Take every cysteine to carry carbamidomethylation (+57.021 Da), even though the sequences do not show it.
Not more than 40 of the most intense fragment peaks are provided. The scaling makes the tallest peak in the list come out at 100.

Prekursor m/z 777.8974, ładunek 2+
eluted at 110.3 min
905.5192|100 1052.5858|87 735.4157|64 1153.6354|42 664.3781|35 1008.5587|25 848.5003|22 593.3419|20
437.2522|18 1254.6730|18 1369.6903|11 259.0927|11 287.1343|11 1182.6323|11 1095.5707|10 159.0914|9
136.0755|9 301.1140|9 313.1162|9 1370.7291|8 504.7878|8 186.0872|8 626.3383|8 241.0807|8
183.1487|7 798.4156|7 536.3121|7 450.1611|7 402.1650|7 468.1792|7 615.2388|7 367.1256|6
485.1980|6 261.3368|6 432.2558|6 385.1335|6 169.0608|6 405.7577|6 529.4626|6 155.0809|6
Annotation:
b2-NH3 169.06
b2 186.09
b3 301.11
b4-NH3 385.13
b4 402.17
y3 437.25
b5-H2O 485.20
y4 536.31
y5 593.34
y6 664.38
y7 735.42
y8 848.50
y9 905.52
y10 1052.59
y11 1153.64
y12 1254.67
y13 1369.69
Sequences that fit:
* ANDTTFGLAAGVFTR(me), 0.85
* other, 0.15
Modified residues: methylation on R15
Elemental formula: C69H107N19O22
Mass error: -2.3 ppm
Explained intensity: 70%
Bonds covered: 11 of 14
Measured neutral mass: 1553.780 Da

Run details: Material from Homo sapiens was analysed. The sample: material: retinal pigment epithelium, organelle-enriched fraction; clinical group: early AMD (Minnesota Grading System stage 2). Proteins were subjected to digestion with trypsin. Tandem mass spectra were obtained on Orbitrap Fusion Lumos.